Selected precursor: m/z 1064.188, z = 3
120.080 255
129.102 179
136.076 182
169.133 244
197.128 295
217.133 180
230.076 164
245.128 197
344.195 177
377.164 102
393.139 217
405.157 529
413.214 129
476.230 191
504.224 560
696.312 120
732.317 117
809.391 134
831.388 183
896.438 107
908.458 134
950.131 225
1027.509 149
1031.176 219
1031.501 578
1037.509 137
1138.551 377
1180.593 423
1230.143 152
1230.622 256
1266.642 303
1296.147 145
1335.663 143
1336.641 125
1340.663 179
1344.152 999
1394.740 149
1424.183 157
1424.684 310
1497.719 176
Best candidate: VPFC(cam)PMVGSEVYSTEIKKTEVLMENFR
Reliability: probable
Matched intensity: 70%
Protein: RuvB-like 1 (RUVBL1, Q9Y265)
Taxon: Homo sapiens
Peak annotations:
| m/z | ion |
|---|---|
| 120.080 | imm F |
| 136.076 | imm Y |
| 169.133 | a2 |
| 197.128 | b2 |
| 217.133 | PF-CO internal |
| 245.128 | PF internal |
| 344.195 | b3 |
| 405.157 | PFC(cam) internal |
| 476.230 | a4 |
| 504.224 | b4 |
| 696.312 | y5 |
| 732.317 | b6 |
| 809.391 | y6 |
| 831.388 | b7 |
| 908.458 | y7 |
| 1037.509 | y8 |
| 1138.551 | y9 |
| 1180.593 | y20^2 |
| 1266.642 | y10 |
| 1335.663 | y23-NH3^2 |
| 1344.152 | y23^2 |
| 1394.740 | y11 |
| 1424.183 | y24^2 |
| 1424.684 | y24^2+i |
| 1497.719 | y25^2 |

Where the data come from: The sample material stems from Homo sapiens. Experimental condition: extract: whole proteome; method: triplex SILAC (light/medium/heavy), basic reversed-phase fractionation, Q Exactive; silac mix: light lenalidomide 1 uM, medium lenalidomide 10 uM, heavy DMSO; fraction: 21. Protease: trypsin. Fragmentation | HCD.